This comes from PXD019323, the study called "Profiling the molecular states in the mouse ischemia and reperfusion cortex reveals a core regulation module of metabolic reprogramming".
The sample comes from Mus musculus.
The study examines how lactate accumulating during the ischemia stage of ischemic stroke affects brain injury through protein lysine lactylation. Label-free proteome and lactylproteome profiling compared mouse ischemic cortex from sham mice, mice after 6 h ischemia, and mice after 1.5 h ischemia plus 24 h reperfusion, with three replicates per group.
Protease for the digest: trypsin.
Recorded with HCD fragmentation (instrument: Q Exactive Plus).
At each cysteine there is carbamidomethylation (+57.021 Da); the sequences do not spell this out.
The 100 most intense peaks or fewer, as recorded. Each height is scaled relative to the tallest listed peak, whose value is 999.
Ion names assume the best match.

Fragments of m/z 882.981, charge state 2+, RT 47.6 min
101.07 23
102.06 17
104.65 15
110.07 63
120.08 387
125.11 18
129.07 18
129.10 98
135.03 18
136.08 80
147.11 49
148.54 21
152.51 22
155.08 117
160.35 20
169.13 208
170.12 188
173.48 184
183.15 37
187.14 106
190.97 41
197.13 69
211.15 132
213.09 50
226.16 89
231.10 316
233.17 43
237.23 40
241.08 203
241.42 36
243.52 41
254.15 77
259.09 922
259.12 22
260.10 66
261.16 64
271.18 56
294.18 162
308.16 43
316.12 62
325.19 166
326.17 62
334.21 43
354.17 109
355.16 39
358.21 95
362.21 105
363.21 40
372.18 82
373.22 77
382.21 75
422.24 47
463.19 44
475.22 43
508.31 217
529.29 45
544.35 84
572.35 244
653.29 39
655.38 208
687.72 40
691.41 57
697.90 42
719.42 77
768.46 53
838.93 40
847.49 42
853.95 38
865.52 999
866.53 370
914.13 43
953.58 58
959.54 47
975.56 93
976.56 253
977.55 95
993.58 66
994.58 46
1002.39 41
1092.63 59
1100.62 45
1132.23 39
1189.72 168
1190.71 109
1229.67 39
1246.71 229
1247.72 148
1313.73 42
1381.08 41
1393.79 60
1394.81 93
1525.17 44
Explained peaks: 147.11 y1; 294.18 y2; 508.31 y3; 655.38 y4; 768.46 y5; 865.52 y6; 993.58 y7; 1246.71 y10; 1393.79 y11; 259.09 b2; 372.18 b3; 129.10 y1-H2O; 976.56 y7-NH3; 241.08 b2-H2O; 354.17 b3-H2O; 102.06 a1; 231.10 a2; 155.08 int. GP; 169.13 int. PV-CO; 183.15 int. PL-CO; 197.13 int. PV; 211.15 int. PL; 233.17 int. IF-CO; 254.15 int. GPV; 261.16 int. IF; 325.19 int. PVQ; 334.21 int. FK[+86.0368]-CO; 358.21 int. PLF; 362.21 int. FK[+86.0368]; 382.21 int. GPVQ; 422.24 int. PVQP; 572.35 int. PLFK[+86.0368]; 719.42 int. PLFK[+86.0368]F; 101.07 imm. Q; 120.08 imm. F; 260.10 b2 13C; 363.21 int. FK[+86.0368] 13C; 866.53 y6 13C; 994.58 y7 13C; 1247.72 y10 13C
Possible sequences:
1. EEIFGPVQPLFK[+86.0368]FK	0.90
PTMs: hydroxyisobutyrylation on K12
Formula: C87H129N17O22
Theoretical neutral mass: 1763.9498 Da
Intensity explained: 69%
Source protein: Aldehyde dehydrogenase X, mitochondrial (Aldh1b1, Q9CZS1)
Residues: 417-430
Precursor neutral mass: 1763.947 Da